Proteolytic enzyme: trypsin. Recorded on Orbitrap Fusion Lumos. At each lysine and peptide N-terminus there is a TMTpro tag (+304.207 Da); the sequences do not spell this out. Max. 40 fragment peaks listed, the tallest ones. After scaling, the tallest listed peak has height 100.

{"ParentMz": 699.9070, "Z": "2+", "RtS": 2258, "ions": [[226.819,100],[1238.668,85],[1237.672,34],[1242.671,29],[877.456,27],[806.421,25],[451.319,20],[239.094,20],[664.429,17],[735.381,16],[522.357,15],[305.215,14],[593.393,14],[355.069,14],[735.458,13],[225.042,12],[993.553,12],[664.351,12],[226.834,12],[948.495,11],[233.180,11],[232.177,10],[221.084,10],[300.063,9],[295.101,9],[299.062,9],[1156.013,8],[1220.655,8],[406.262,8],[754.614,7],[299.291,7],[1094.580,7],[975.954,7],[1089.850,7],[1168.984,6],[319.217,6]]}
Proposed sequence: TEEAAAAK
Probability correct: 99%
Could also be: none
Mods: only the fixed ones; Elemental formula: C48[13C]14H105N11[15N]4O20; Theoretical neutral mass: 1397.8011 Da; Error: -1.2 ppm; Explained intensity: 30%; Backbone bonds with an ion: 6 of 7; Precursor neutral mass: 1397.799 Da; Order not shown by the fragments: none
Peak labels: 877.456 is b6; 806.421 is b5; 451.319 is y1; 664.429 is y4; 735.381 is b4; 522.357 is y2; 305.215 is whole tag; 593.393 is y3; 993.553 is y7; 664.351 is b3; 948.495 is b7; 406.262 is b1